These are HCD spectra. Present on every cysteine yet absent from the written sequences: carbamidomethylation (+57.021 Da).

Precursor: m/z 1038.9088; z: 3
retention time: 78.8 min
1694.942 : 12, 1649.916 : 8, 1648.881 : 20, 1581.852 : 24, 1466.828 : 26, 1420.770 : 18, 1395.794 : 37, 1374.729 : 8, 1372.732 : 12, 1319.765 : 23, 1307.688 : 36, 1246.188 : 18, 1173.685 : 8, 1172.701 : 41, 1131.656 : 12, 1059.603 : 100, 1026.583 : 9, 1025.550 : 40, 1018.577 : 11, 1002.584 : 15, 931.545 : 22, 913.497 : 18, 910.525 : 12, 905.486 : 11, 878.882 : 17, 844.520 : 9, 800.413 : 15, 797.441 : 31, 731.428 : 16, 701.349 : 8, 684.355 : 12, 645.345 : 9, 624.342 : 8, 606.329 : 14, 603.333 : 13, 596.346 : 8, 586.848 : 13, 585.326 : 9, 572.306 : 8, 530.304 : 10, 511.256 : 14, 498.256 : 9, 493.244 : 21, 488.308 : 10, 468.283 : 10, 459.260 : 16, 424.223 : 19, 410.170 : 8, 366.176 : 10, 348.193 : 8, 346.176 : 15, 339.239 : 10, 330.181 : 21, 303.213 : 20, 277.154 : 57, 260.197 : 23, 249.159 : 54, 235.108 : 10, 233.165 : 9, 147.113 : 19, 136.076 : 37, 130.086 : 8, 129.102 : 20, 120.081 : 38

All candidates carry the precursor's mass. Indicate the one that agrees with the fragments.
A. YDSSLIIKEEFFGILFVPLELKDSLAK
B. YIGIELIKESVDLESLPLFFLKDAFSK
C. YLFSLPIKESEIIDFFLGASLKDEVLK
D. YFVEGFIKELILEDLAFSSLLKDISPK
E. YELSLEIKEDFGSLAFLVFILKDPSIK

Best fit: C
Number of matched b and y ions: 1 for A, 5 for B, 23 for C, 3 for D and 2 for E.

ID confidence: high, 99%
Assigned peaks:
m/z 1059.60: y10
m/z 277.15: b2
m/z 249.16: a2
m/z 120.08: Imm-F
m/z 136.08: Imm-Y
m/z 1307.69: b11
m/z 1466.83: y13
m/z 1581.85: y14
m/z 260.20: y2
m/z 1319.77: y12
m/z 931.55: y8
m/z 493.24: b4-H2O
m/z 330.18: internal-LFS-H2O
m/z 129.10: y1-H2O
m/z 1648.88: b14
m/z 147.11: y1
m/z 424.22: b3
m/z 1420.77: b12
m/z 1246.19: y22++
m/z 731.43: y6
m/z 1002.58: y9
m/z 606.33: b5-H2O
m/z 511.26: b4
m/z 603.33: y5
m/z 586.85: y11++
m/z 684.36: internal-PIKESE
m/z 1694.94: y15
m/z 530.30: y10++
m/z 488.31: y4
m/z 339.24: internal-PIK
m/z 468.28: internal-PIKE
m/z 235.11: internal-FS
m/z 645.35: b11-H2O++
m/z 844.52: y7
m/z 585.33: y5-H2O
m/z 596.35: a5
m/z 348.19: internal-LFS
m/z 130.09: y1-NH3
m/z 624.34: b5
m/z 410.17: internal-DFF